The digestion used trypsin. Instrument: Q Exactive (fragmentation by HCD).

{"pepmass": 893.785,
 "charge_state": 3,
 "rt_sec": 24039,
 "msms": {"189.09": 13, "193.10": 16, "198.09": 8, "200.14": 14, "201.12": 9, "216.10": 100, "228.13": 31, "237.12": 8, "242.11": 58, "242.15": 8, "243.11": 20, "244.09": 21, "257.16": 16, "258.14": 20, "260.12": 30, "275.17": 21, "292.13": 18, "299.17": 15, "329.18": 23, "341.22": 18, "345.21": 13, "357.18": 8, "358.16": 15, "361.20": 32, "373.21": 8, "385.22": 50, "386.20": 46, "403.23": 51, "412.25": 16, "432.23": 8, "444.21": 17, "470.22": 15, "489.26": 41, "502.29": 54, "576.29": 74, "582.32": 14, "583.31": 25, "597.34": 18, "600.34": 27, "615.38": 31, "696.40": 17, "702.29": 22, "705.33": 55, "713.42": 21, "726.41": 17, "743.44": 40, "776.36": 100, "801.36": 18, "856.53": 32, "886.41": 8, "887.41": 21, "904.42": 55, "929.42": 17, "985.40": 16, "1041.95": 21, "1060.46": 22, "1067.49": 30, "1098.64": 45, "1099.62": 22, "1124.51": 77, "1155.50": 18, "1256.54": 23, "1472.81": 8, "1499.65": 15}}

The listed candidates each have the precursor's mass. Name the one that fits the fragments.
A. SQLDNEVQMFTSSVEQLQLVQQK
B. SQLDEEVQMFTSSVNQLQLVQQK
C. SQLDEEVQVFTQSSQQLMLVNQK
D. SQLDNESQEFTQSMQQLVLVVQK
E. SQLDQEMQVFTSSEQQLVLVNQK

The answer is B.

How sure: 99%
Peak assignments:
- 198.09: b2-H2O
- 216.10: b2
- 257.16: y2-H2O
- 258.14: y2-NH3
- 275.17: y2
- 329.18: b3
- 341.22: QLV internal
- 357.18: QLD internal
- 358.16: LDE internal
- 385.22: y3-H2O
- 386.20: y3-NH3
- 403.23: y3
- 444.21: b4
- 502.29: y4
- 615.38: y5
- 702.29: b6
- 726.41: y6-NH3
- 743.44: y6
- 801.36: b7
- 856.53: y7
- 929.42: b8
- 1060.46: b9
- 1098.64: y9
- 1472.81: y13